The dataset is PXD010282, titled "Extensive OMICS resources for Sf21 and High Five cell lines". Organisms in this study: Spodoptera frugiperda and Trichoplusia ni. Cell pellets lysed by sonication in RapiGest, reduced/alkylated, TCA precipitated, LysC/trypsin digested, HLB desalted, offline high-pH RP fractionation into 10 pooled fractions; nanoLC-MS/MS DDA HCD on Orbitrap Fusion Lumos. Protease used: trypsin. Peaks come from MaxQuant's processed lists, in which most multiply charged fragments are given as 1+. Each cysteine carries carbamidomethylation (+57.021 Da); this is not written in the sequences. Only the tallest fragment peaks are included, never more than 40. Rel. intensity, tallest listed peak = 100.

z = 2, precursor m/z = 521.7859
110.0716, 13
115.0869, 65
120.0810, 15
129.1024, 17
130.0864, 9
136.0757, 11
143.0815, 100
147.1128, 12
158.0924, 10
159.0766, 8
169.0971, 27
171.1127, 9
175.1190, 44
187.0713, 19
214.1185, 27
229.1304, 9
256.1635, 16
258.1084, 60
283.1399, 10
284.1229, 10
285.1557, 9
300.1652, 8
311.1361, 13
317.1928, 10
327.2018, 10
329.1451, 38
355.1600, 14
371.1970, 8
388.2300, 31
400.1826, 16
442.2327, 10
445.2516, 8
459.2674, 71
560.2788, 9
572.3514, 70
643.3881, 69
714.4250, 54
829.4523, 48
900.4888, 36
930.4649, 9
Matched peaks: y1 +R 175.1190; y3 +AA 317.1928; y4 +A 388.2300; y5 +A 459.2674; y6 +L 572.3514; y7 +A 643.3881; y8 +A 714.4250; y9 +D 829.4523; y10 +A 900.4888; b2 +AA 143.0815; b3 +A 214.1185; b4 +D 329.1451; b5 +A 400.1826; y1-NH3 158.0924; y2-NH3 229.1304; y3-NH3 300.1652; b4-H2O 311.1361; a2 115.0869; int(AD-CO) 159.0766; int(AD) 187.0713; int(AAL) 256.1635; int(AAD) 258.1084; int(AAAA) 285.1557; int(AALA) 327.2018
Matches:
* AAADAALAAAAR 0.99
Modified residues: none
Chemical formula: C43H75N15O15
Precursor mass error: +0.5 ppm
Explained intensity: 82%
Backbone bonds with an ion: 9 of 11
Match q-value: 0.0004
Measured neutral mass: 1041.557 Da
Order taken from the database: none